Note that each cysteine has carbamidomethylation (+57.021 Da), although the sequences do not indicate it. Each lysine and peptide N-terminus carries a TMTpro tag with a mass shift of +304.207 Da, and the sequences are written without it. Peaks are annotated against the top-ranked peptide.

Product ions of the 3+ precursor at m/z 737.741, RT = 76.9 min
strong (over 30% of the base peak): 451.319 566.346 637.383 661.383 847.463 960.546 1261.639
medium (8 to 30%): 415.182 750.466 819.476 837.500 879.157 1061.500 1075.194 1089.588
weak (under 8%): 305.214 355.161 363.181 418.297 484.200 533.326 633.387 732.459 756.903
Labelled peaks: cleaved tag 305.214; internal LEGD 415.182; b1 418.297; y1 451.319; b2 533.326; y2 566.346; a4 633.387; y3 637.383; b4 661.383; y4-H2O 732.459; y4 750.466; y5 837.500; b5 847.463; b6 960.546; b7 1089.588; b9 1261.639
Peptide: LDGAWLEGDLSLADK
Reliability: 99%
Alternative assignments: nothing close
Mods: only the fixed ones
Formula: C87[13C]14H161N19[15N]4O31
Share of listed intensity explained: 88%
Cleavages seen: 12 of 14

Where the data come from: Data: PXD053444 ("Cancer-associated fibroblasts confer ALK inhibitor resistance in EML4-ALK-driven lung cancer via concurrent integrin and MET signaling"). Material from Homo sapiens was analysed. Experimental condition: run type: fraction series; extract: whole proteome (no phospho-enrichment); tmt channels: vehicle (DMSO) or ALK inhibitor (AL1), monoculture or coculture with fibroblasts, 4 replicates each; fraction: 14. The protein sample was treated with trypsin for digestion. Measured on Q Exactive.